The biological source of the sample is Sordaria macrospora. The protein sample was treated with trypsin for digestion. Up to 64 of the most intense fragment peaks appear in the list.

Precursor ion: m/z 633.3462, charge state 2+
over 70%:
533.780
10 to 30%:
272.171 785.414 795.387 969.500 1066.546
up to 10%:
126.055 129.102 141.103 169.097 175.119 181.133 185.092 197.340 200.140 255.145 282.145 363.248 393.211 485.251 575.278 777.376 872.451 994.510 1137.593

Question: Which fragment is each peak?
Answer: 175.119 (y1 +R), 272.171 (y2 +P), 575.278 (y5 +SSE), 785.414 (y7 +PI), 393.211 (y7²⁺), 872.451 (y8 +S), 969.500 (y9 +P), 485.251 (y9²⁺), 1066.546 (y10 +P), 533.780 (y10²⁺), 1137.593 (y11 +A), 200.140 (b2 +KA), 994.510 (b10), 255.145 (y2-NH3), 141.103 (int AP-CO), 169.097 (int AP), 185.092 (int PS), 282.145 (int PPS)

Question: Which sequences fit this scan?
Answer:
- KAPPSPISSEPR: almost certain, 99%

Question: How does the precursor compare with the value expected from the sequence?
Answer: The computed m/z is 633.3461; the error is therefore +0.2 ppm.

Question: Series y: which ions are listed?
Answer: y1, y2, y5, y7, y8, y9, y10 and y11.

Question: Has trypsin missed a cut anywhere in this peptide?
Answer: Uncut after K1; total 1.

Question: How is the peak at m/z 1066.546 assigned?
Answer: m/z 1066.546, ion y10, the last 10 residues (PPSPISSEPR), charge 1+.